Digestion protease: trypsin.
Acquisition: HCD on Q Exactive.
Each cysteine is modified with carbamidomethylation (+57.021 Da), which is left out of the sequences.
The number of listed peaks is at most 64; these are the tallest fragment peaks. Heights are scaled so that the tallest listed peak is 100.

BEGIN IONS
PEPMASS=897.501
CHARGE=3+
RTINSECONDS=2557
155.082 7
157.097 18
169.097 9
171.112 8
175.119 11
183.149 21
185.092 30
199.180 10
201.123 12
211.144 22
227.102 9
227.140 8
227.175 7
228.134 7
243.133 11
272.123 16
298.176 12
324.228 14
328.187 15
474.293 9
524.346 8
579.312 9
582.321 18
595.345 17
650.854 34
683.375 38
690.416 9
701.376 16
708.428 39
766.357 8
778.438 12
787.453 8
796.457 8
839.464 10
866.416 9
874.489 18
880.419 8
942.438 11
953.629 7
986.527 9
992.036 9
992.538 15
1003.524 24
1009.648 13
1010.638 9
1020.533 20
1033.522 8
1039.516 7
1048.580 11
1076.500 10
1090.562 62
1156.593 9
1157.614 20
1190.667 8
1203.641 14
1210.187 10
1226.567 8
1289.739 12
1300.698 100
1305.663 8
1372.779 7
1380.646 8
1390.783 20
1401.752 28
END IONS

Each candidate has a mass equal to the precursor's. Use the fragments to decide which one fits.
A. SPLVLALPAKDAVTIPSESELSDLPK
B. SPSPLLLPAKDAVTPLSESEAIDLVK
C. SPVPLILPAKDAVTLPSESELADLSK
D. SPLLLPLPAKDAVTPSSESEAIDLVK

B
How many b and y ions match? 2 for A, 20 for B, 1 for C and 8 for D.

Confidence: secure, 99%
Annotation: 157.097 = a2; 169.097 = int. PA; 171.112 = int. AV; 183.149 = int. PL-CO; 185.092 = b2; 199.180 = int. LL-CO; 201.123 = int. VT; 211.144 = int. PL; 227.175 = int. LL; 272.123 = b3; 298.176 = int. SPL; 324.228 = int. PLL; 328.187 = int. DLV; 474.293 = y4; 582.321 = int. PAKDAV; 595.345 = b6; 650.854 = y12++; 690.416 = b7-H2O; 701.376 = y13++; 708.428 = b7; 787.453 = y7; 874.489 = y8; 992.036 = y19++; 992.538 = y19++ 13C; 1003.524 = y9; 1048.580 = y20++; 1090.562 = y10; 1157.614 = b23-H2O++; 1190.667 = b12; 1203.641 = y11; 1210.187 = y23++; 1289.739 = b13; 1300.698 = y12; 1372.779 = b14-H2O; 1390.783 = b14; 1401.752 = y13